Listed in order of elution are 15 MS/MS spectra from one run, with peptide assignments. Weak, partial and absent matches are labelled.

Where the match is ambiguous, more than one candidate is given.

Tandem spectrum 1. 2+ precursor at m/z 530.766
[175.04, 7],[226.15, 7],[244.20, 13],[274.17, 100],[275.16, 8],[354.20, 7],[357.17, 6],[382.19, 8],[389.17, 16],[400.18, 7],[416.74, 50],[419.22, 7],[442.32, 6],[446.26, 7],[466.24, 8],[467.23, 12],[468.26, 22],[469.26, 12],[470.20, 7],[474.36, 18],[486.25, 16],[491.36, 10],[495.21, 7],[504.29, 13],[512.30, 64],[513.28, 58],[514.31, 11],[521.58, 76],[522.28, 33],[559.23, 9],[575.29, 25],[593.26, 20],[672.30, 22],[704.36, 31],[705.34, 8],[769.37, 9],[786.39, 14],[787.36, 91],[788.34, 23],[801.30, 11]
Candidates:
1. LDKEAN[Deamidated]DVR (prob. 0.99)
Mods: deamidation on N6 | Theoretical neutral mass: 1059.5197 Da | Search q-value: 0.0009
Labelled peaks: 175.04 y1, 274.17 y2, 389.17 y3, 504.29 y4, 575.29 y5, 704.36 y6, 416.74 y7++, 474.36 y8++, 357.17 b3, 486.25 b4, 672.30 b6, 787.36 b7, 468.26 b4-H2O, 769.37 b7-H2O, 521.58 parent-H2O++, 705.34 y6 M+1, 788.34 b7 M+1

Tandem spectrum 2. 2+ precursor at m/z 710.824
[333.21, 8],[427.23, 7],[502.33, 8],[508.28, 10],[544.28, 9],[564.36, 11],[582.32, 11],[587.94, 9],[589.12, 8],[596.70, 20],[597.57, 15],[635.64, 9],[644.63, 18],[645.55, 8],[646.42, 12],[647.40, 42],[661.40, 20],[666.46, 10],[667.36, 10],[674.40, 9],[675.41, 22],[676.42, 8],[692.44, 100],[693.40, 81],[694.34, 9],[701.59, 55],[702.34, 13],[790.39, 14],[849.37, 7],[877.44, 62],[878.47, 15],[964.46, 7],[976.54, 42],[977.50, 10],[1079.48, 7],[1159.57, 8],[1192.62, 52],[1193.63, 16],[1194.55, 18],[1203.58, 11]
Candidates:
1. VEN[Deamidated]TVSDENVDAK (prob. 0.95)
Mods: deamidation on N3 | Theoretical neutral mass: 1419.6365 Da | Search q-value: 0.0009
Labelled peaks: 333.21 y3, 675.41 y6, 790.39 y7, 877.44 y8, 976.54 y9, 1192.62 y11, 661.40 y12++, 544.28 b5, 1203.58 b11, 587.94 y11-H2O++, 427.23 b4-H2O, 701.59 parent-H2O++, 676.42 y6 M+1, 878.47 y8 M+1, 977.50 y9 M+1, 1193.63 y11 M+1

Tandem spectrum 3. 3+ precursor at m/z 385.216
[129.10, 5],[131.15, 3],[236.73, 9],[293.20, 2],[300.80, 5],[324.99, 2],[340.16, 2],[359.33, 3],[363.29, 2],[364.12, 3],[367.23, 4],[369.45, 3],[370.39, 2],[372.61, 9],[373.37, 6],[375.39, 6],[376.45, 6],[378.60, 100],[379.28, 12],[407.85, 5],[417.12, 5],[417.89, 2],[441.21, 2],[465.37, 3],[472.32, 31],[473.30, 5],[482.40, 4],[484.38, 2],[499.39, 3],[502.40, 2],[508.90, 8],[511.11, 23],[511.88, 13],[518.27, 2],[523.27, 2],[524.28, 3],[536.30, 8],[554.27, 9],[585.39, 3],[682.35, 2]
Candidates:
1. HSN[Deamidated]TIKPSIR (prob. 0.98)
Mods: deamidation on N3 | Theoretical neutral mass: 1152.6251 Da | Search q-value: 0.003
Labelled peaks: 375.39 y3, 472.32 y4, 236.73 y4++, 300.80 y5++, 407.85 y7++, 465.37 y8++, 508.90 y9++, 340.16 b3, 441.21 b4, 554.27 b5, 682.35 b6, 536.30 b5-H2O, 379.28 parent-H2O+++, 473.30 y4 M+1

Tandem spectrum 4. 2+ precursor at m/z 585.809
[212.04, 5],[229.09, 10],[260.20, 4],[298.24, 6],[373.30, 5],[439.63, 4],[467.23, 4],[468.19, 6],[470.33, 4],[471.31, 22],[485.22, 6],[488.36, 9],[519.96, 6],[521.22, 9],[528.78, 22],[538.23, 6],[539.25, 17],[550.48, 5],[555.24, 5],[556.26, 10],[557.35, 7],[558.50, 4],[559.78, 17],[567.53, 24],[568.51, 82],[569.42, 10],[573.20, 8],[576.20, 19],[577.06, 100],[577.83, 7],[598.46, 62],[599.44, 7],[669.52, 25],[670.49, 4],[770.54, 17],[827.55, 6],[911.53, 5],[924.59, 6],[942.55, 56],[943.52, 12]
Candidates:
1. NNN[Deamidated]GTAPGAILK (prob. 0.99)
Mods: deamidation on N3 | Theoretical neutral mass: 1169.6041 Da | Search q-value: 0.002
Labelled peaks: 260.20 y2, 373.30 y3, 598.46 y6, 669.52 y7, 770.54 y8, 827.55 y9, 942.55 y10, 528.78 y11++, 229.09 b2, 573.20 b6, 911.53 b10, 924.59 y10-H2O, 212.04 b2-NH3, 485.22 b5-NH3, 555.24 b6-H2O, 556.26 b6-NH3, 577.06 parent-H2O++, 599.44 y6 M+1, 670.49 y7 M+1, 943.52 y10 M+1

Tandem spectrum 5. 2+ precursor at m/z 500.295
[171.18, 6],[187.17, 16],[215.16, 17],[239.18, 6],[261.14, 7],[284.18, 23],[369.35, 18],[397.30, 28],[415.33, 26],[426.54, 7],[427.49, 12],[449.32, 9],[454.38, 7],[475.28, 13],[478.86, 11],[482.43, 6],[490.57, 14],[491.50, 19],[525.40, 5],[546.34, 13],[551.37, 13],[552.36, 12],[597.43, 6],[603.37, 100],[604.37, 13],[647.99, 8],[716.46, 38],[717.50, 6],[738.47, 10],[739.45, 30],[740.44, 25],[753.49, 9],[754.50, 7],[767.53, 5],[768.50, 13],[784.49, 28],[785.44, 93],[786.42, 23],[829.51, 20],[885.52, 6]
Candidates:
1. VALIGAN[Deamidated]GVGK (prob. 0.90)
Mods: deamidation on N7 | Theoretical neutral mass: 998.5760 Da | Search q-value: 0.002
Labelled peaks: 475.28 y5, 546.34 y6, 603.37 y7, 716.46 y8, 829.51 y9, 415.33 y9++, 171.18 b2, 284.18 b3, 397.30 b4, 454.38 b5, 525.40 b6, 187.17 y2-NH3, 369.35 a4, 768.50 a9, 491.50 parent-H2O++, 604.37 y7 M+1, 717.50 y8 M+1

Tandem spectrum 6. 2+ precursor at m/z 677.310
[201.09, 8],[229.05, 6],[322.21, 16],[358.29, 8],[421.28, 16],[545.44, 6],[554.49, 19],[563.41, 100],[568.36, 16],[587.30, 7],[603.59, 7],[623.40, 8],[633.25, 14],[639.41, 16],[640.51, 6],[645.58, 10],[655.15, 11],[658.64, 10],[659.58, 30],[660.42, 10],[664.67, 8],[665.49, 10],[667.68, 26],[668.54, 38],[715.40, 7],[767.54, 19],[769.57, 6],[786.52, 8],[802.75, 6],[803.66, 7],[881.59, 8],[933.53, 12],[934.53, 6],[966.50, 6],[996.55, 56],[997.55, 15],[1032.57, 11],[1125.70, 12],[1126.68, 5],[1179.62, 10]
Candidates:
1. DIEN[Deamidated]NQAM[Oxidation]VFR (prob. 0.85)
2. DIENN[Deamidated]QAM[Oxidation]VFR (prob. 0.10)
The site of the modification is ambiguous.
Mods: deamidation on N4 and oxidation on M8 | Theoretical neutral mass: 1352.6031 Da | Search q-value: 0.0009
Labelled peaks for the leading candidate: 322.21 y2, 421.28 y3, 568.36 y4, 639.41 y5, 767.54 y6, 881.59 y7, 996.55 y8, 1125.70 y9, 563.41 y9++, 358.29 b3, 587.30 b5, 715.40 b6, 786.52 b7, 933.53 b8, 1032.57 b9, 1179.62 b10, 554.49 y9-H2O++, 668.54 parent-H2O++, 640.51 y5 M+1, 934.53 b8 M+1, 997.55 y8 M+1, 1126.68 y9 M+1

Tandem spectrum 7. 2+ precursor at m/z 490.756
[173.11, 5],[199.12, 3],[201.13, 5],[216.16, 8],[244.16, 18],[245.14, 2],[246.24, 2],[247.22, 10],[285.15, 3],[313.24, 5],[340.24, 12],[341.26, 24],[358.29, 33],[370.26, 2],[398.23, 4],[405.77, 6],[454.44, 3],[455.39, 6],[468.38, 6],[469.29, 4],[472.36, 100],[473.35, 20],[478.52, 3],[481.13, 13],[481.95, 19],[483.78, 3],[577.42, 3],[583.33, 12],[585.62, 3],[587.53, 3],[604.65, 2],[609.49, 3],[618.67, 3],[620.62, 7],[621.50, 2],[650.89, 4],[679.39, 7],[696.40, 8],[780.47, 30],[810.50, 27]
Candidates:
1. GININ[Deamidated]SFSK (prob. 0.90)
Mods: deamidation on N5 | Theoretical neutral mass: 979.4975 Da | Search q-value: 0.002
Labelled peaks: 468.38 y4, 583.33 y5, 696.40 y6, 810.50 y7, 405.77 y7++, 285.15 b3, 398.23 b4, 216.16 y2-H2O, 679.39 y6-NH3, 370.26 a4, 481.95 parent-H2O++

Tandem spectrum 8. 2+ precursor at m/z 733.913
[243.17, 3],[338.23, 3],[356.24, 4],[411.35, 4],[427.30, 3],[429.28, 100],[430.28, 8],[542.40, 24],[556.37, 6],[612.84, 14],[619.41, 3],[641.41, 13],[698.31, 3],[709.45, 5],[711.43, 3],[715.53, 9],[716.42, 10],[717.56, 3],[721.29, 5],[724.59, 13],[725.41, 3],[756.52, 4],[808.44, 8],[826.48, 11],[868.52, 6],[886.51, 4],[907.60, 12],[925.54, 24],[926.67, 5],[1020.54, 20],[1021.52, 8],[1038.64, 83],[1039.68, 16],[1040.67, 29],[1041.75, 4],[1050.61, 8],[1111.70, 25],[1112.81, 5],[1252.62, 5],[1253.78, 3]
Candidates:
1. ELIAN[Deamidated]GQVVIPANK (prob. 0.45)
2. ELIANGQ[Deamidated]VVIPANK (prob. 0.10)
The site of the modification is ambiguous.
Labelled peaks for the leading candidate: 429.28 y4, 641.41 y6, 868.52 y8, 1040.67 y10, 1111.70 y11, 556.37 y11++, 612.84 y12++, 356.24 b3, 427.30 b4, 826.48 b8, 1038.64 b10, 411.35 y4-H2O, 338.23 b3-H2O, 709.45 b7-H2O, 808.44 b8-H2O, 1020.54 b10-H2O, 542.40 y5 or b5, 907.60 b9-H2O or y9-H2O, 925.54 b9 or y9, 430.28 y4 M+1, 1039.68 b10 M+1, 1041.75 y10 M+1, 1112.81 y11 M+1

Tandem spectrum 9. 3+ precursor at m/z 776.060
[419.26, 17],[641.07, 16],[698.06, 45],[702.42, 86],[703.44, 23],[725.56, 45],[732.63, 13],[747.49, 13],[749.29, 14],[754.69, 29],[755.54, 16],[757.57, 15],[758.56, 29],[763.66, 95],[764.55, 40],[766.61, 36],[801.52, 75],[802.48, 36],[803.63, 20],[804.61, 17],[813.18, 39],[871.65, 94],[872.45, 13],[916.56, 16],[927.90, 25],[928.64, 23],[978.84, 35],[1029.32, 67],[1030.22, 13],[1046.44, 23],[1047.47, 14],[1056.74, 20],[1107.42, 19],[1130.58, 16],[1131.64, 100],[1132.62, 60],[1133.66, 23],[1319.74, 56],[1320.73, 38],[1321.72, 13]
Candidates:
1. IGVTTLGSEHGVENMVN[Deamidated]GAQLAK (prob. 0.75)
2. IGVTTLGSEHGVENMVNGAQ[Deamidated]LAK (prob. 0.05)
The site of the modification is ambiguous.
Labelled peaks for the leading candidate: 702.42 y7, 801.52 y8, 1046.44 y10, 871.65 y17++, 927.90 y18++, 978.84 y19++, 1029.32 y20++, 1107.42 y22++, 641.07 b13++, 698.06 b14++, 763.66 b15++, 813.18 b16++, 754.69 b15-H2O++, 703.44 y7 M+1, 802.48 y8 M+1, 1047.47 y10 M+1

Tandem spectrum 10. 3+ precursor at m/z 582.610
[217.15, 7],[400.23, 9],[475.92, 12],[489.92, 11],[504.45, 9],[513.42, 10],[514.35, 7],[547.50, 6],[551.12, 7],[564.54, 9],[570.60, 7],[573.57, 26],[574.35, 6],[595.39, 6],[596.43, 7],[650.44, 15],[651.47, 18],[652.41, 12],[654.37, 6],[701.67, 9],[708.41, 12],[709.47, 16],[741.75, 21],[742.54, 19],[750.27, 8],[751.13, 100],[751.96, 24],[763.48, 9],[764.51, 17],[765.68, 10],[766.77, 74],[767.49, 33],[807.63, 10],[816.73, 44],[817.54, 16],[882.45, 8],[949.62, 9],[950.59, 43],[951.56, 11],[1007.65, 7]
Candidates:
1. IMDKFDLDDFQETK picked at isotope +1 (prob. 0.85)
Mods: none | Theoretical neutral mass: 1743.8026 Da | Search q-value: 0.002
Labelled peaks: 767.49 y6, 882.45 y7, 751.13 y12++, 816.73 y13++, 489.92 b8++, 217.15 a2

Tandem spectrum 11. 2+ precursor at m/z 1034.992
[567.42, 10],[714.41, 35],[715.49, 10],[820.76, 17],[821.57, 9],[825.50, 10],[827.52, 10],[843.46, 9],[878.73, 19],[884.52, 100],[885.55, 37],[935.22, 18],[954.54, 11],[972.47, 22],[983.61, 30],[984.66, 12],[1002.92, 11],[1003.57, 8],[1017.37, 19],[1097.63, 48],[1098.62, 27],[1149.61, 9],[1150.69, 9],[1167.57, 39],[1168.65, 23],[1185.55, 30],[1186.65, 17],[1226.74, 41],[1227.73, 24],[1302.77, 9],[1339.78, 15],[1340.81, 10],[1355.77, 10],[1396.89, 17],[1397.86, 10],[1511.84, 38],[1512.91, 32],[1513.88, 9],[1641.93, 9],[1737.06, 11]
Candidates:
1. EALDEN[Deamidated]GLENVGIM[Oxidation]AYSVK (prob. 0.95)
Mods: deamidation on N6 and oxidation on M14 | Theoretical neutral mass: 2067.9671 Da | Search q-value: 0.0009
Labelled peaks: 567.42 y5, 714.41 y6, 827.52 y7, 884.52 y8, 983.61 y9, 1097.63 y10, 1226.74 y11, 1339.78 y12, 1396.89 y13, 1511.84 y14, 878.73 y16++, 935.22 y17++, 843.46 b8, 972.47 b9, 1185.55 b11, 1355.77 b13, 825.50 b8-H2O, 954.54 b9-H2O, 1167.57 b11-H2O, 715.49 y6 M+1, 885.55 y8 M+1, 984.66 y9 M+1, 1098.62 y10 M+1, 1168.65 b11-H2O M+1, 1186.65 b11 M+1, 1227.73 y11 M+1, 1340.81 y12 M+1, 1397.86 y13 M+1, 1512.91 y14 M+1

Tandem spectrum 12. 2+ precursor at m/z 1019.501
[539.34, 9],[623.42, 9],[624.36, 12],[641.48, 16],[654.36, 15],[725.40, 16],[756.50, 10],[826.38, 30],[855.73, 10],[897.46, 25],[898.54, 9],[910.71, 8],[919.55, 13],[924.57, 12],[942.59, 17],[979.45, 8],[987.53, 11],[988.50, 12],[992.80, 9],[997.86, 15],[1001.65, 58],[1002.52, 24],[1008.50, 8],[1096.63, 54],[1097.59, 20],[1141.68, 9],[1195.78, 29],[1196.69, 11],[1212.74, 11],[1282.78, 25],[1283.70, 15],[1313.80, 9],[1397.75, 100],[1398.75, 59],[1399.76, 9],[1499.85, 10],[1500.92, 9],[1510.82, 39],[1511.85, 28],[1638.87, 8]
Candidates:
1. LSQAQLN[Deamidated]SVAQATADFMNK (prob. 0.98)
Mods: deamidation on N7 | Theoretical neutral mass: 2036.9837 Da | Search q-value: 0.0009
Labelled peaks: 539.34 y4, 654.36 y5, 725.40 y6, 826.38 y7, 897.46 y8, 1096.63 y10, 1282.78 y12, 1397.75 y13, 1510.82 y14, 1638.87 y15, 855.73 y16++, 919.55 y17++, 641.48 b6, 756.50 b7, 942.59 b9, 1141.68 b11, 1212.74 b12, 1313.80 b13, 1499.85 b15, 1008.50 y9-NH3, 910.71 y17-H2O++, 623.42 b6-H2O, 624.36 b6-NH3, 924.57 b9-H2O, 1195.78 y11 or b12-NH3, 898.54 y8 M+1, 1097.59 y10 M+1, 1283.70 y12 M+1, 1398.75 y13 M+1, 1500.92 b15 M+1, 1511.85 y14 M+1

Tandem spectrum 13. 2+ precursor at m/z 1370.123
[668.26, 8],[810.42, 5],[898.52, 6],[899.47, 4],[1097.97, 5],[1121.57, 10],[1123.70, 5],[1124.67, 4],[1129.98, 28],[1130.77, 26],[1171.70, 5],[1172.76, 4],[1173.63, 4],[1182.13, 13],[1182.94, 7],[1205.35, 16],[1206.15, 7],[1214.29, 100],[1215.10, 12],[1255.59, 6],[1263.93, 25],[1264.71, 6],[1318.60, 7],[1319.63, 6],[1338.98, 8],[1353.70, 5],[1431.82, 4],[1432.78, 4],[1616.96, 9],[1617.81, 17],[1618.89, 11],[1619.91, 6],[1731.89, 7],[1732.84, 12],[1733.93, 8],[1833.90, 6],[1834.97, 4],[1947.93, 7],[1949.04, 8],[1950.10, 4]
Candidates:
1. VDVPAPDVNTN[Deamidated]GQIM[Oxidation]SWMVDEYNK (prob. 0.80)
Labelled peaks: 668.26 y5, 898.52 y7, 1171.70 y9, 1318.60 y10, 1431.82 y11, 1616.96 y13, 1731.89 y14, 1129.98 y19++, 1123.70 b11, 899.47 y7 M+1, 1124.67 b11 M+1, 1172.76 y9 M+1, 1319.63 y10 M+1, 1432.78 y11 M+1

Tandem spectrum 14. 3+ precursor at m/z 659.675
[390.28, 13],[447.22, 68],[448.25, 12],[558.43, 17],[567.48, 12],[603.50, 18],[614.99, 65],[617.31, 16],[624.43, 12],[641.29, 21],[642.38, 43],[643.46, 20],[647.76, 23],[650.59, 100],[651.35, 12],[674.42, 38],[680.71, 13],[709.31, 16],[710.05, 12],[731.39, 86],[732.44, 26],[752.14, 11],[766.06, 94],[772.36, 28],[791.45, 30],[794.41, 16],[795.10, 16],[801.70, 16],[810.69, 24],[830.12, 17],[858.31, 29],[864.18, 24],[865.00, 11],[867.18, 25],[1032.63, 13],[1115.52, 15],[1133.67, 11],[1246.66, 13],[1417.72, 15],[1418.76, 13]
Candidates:
1. MLLN[Deamidated]GELPYTIGGGIGQSR (prob. 0.90)
Mods: deamidation on N4 | Theoretical neutral mass: 1976.0037 Da | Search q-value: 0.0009
Labelled peaks: 390.28 y3, 447.22 y4, 617.31 y6, 674.42 y7, 731.39 y8, 603.50 y12++, 810.69 y16++, 867.18 y17++, 772.36 b7, 1032.63 b9, 1133.67 b10, 567.48 b10++, 1246.66 b11, 680.71 b13++, 1417.72 b14, 709.31 b14++, 766.06 b15++, 794.41 b16++, 641.29 b6-H2O, 1115.52 b10-H2O, 558.43 b10-H2O++, 614.99 b11-H2O++, 448.25 y4 M+1, 732.44 y8 M+1, 1418.76 b14 M+1

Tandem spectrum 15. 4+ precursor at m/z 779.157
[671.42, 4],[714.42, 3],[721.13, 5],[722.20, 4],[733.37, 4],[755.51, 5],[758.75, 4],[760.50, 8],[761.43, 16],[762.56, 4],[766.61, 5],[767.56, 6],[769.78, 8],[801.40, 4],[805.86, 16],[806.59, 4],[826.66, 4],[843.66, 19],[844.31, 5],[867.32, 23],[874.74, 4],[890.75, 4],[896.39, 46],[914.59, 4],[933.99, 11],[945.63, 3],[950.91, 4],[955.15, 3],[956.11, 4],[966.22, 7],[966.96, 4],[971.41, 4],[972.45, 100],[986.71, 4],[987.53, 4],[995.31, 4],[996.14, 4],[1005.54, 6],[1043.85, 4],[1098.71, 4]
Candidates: no reliable match

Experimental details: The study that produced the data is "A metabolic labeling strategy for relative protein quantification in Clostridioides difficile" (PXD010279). Taxon: Clostridioides difficile 630. Recorded for this sample: strain: 630Δerm; material: cells; extract: cytosolic protein fraction; medium: brain heart infusion (BHI) complex medium; time: late exponential phase; internal standard: 15N-labelled cells grown on 15N-CDCM. Peptides were generated by digestion with trypsin. The instrument was LTQ Orbitrap Velos, and the fragmentation method was CID. Low-resolution MS/MS; allow 0.5 m/z on fragment masses.